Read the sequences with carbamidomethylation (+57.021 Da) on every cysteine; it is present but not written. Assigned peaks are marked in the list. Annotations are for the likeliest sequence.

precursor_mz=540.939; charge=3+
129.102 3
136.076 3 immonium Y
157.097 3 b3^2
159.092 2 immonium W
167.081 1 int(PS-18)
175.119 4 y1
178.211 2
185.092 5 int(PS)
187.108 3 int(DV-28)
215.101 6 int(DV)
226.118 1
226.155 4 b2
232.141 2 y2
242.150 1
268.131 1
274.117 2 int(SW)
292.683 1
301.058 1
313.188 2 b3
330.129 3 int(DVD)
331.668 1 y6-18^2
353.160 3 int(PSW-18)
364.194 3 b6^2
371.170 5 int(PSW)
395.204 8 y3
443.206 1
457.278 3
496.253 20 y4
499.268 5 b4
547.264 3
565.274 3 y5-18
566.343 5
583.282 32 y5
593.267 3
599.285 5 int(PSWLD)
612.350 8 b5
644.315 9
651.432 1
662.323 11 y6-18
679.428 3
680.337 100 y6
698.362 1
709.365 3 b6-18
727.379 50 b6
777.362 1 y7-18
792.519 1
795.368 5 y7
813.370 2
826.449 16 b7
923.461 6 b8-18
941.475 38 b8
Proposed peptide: KPSWLDVDPSTYGR (secure, 99%)
Chemical formula: C73H109N19O23
Theoretical neutral mass: 1619.7944 Da
Cleavages seen: 12 of 13
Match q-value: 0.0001
Organism: Trichoplusia ni
Observed mass: 1619.795 Da

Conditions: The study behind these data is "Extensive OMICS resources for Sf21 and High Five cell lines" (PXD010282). Species listed for the study: Spodoptera frugiperda and Trichoplusia ni. Recorded for this sample: strain: High Five; material: cells; extract: tryptic peptides, high pH reversed-phase prefractionated; method: MaxQuant Andromeda peak list, HCD FTMS. Digestion: trypsin. Processing: isotope clusters collapsed and converted to charge 1; other peaks left as measured.